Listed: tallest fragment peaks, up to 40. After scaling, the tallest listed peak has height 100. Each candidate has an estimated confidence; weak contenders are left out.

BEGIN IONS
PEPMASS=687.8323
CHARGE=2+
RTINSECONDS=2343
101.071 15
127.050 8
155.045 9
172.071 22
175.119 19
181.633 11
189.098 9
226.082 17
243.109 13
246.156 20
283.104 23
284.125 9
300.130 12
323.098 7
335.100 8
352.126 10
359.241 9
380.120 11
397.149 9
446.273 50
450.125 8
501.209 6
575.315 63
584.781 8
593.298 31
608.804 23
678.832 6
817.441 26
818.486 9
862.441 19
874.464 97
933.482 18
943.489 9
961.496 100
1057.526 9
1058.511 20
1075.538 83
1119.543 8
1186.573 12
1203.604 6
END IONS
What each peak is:
175.12	y1
246.16	y2
359.24	y3
446.27	y4
575.32	y5
817.44	y7
874.46	y8
961.50	y9
1075.54	y10
1203.60	y11
172.07	b2
300.13	b3
501.21	b5
943.49	y9-H2O
1057.53	y10-H2O
1058.51	y10-NH3
1186.57	y11-NH3
593.30	y11-H2O++
155.05	b2-NH3
283.10	b3-NH3
397.15	b4-NH3
678.83	parent-H2O++
243.11	int. NQ
101.07	imm Q
Best candidate: GNQNSGEIESLAR
Assignment confidence: near certain, 99%
Modified residues: none; Protein match: Cysteine proteinase inhibitor 3 (CYS3, Q41906); Organism: Arabidopsis thaliana; Neutral mass: 1373.650 Da

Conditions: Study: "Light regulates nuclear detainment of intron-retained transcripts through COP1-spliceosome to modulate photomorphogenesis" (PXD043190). The origin of the sample is Arabidopsis thaliana. The sample: genotype: DCS2 overexpression (YFP tag); treatment: immunoprecipitation bait DCS2 (YFP tag). The peptides result from digestion with trypsin. Instrument = Orbitrap Fusion; fragmentation = HCD.